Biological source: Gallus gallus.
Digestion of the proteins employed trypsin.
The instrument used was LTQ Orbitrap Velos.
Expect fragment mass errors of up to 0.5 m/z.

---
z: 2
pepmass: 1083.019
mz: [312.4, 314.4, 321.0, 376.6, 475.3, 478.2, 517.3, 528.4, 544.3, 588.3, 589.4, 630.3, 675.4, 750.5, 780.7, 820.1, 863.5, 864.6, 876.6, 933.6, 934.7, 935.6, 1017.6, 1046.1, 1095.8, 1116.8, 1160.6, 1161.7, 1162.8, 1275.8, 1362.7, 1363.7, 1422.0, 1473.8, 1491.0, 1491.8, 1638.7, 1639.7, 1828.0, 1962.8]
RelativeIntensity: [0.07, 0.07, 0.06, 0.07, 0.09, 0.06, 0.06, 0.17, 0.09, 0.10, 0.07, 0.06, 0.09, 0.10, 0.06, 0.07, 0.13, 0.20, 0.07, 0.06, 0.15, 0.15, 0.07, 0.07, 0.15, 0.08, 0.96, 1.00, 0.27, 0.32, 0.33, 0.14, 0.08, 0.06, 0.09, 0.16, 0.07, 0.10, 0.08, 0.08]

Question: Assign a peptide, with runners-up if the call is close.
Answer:
1. DAVELFQSDPEAFQIYHR | 99%

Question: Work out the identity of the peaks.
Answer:
* 312.4 = y2
* 475.3 = y3
* 528.4 = b5
* 588.3 = y4
* 675.4 = b6
* 863.5 = y6
* 934.7 = y7
* 1160.6 = y9
* 1275.8 = y10
* 1362.7 = y11
* 1363.7 = y11 isotope
* 1473.8 = y12-NH3
* 1491.0 = y12